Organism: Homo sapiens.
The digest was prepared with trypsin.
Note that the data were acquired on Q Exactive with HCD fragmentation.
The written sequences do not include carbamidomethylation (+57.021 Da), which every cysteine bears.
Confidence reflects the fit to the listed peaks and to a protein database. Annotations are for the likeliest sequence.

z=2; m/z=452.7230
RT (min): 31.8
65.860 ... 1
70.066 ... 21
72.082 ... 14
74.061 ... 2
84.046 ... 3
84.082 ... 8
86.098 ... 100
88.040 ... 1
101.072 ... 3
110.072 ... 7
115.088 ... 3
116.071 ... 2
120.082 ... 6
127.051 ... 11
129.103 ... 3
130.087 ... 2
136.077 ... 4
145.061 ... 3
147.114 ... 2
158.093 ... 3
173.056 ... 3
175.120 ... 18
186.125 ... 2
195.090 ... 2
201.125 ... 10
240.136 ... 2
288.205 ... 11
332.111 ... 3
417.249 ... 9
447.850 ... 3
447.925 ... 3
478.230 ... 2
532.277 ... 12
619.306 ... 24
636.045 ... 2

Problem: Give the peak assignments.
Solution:
ion	m/z
imm E-18	84.05
imm L/I	86.10
imm D	88.04
a2	145.06
y1-17	158.09
b2	173.06
y1	175.12
int(LS)	201.13
y2	288.21
int(SDE)	332.11
y3	417.25
y4	532.28
y5	619.31

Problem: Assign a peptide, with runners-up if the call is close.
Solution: GDLSDELR [99%]

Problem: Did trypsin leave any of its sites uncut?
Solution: Zero missed sites.

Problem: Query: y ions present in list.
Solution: y1, y2, y3, y4 and y5.

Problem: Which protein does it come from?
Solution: Splicing factor 3B subunit 2 (SF3B2, Q13435), residues 607 to 614.